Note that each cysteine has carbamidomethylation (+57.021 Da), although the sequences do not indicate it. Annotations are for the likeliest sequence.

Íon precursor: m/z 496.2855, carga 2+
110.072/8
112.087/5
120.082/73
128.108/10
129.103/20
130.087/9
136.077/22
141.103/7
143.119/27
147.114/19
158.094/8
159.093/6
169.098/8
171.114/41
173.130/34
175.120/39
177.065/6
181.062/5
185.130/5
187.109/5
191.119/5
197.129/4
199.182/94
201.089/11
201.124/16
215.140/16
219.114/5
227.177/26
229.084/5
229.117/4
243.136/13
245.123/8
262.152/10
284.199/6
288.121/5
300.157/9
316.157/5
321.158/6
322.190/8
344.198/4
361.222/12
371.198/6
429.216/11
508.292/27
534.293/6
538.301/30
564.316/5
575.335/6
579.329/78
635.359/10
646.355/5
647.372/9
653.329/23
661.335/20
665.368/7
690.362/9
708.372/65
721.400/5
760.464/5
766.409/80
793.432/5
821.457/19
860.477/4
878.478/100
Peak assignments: imm R-NH3 112.09, imm F 120.08, a2 143.12, y1-NH3 158.09, internal VS-H2O 169.10, b2 171.11, y1 175.12, internal VS 187.11, internal AF-CO 191.12, internal EA 201.09, internal LE-CO 215.14, internal AF 219.11, internal LE 243.14, y2-NH3 245.12, y2 262.15, b3 284.20, internal GLE 300.16, y3-NH3 344.20, y3 361.22, internal GLEA 371.20, y4 508.29, y5 579.33, y6-H2O 690.36, y6 708.37, y7 821.46, y8 878.48
Best candidate: IGLEAFVSR
Estimated probability: 0.99
Modified residues: none
Elemental formula: C45H74N12O13
Calculated mass: 990.5498 Da
Precursor error: +6.7 ppm
Intensity explained: 52%
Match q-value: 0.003
Measured neutral mass: 990.556 Da

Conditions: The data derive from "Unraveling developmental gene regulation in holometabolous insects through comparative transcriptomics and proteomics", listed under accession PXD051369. The specimen is from Bombyx mori. The sample: material: whole animal; time: egg, freshly laid (white); stage: egg. Digestion protease: trypsin. The instrument was Orbitrap Exploris 480, and the fragmentation method was HCD.